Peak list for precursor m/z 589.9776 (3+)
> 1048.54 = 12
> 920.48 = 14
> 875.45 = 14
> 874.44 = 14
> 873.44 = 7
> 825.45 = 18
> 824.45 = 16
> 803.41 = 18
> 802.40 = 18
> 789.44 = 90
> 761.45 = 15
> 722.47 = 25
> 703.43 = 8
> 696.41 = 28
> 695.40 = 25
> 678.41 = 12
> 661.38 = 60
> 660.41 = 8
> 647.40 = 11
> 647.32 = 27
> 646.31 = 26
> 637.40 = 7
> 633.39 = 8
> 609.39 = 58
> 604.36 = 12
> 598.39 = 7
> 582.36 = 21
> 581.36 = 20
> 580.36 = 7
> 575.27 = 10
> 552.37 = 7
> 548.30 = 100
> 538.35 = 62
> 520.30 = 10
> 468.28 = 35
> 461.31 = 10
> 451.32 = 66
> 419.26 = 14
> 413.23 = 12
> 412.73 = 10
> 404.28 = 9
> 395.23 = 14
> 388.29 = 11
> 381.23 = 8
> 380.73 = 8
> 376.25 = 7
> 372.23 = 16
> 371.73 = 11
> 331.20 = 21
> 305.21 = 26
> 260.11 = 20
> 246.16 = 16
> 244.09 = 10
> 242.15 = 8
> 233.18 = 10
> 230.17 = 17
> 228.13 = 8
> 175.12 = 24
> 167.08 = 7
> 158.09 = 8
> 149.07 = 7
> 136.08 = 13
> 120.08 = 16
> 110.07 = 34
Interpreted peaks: y1+ 175.12; y2+ 246.16; y5+ 575.27; y6+ 646.31; y8+ 802.40; y9+ 873.44; b1+ 468.28; b2+ 581.36; b3+ 695.40; b4+ 824.45; y1-NH3+ 158.09; imm Y 136.08; whole tag 305.21; y8+ isotope 803.41
Rank 1: [TMTpro]-YLNEAAGVAAEEAR
Conf.: very strong
Bonds covered: 10 of 13; From protein: 5'-3' exoribonuclease 1 (XRN1, Q8IZH2); Position in protein: 369-382; Species: Homo sapiens; Precursor neutral mass: 1766.911 Da

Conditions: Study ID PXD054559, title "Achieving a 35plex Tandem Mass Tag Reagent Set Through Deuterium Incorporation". Organism: Homo sapiens. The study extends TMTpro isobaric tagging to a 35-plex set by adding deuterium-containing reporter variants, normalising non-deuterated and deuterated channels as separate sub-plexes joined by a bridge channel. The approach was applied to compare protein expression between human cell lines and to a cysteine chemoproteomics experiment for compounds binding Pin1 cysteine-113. Conditions of this sample: material: cells. The proteins were cleaved with trypsin. Which fragmentation method? HCD.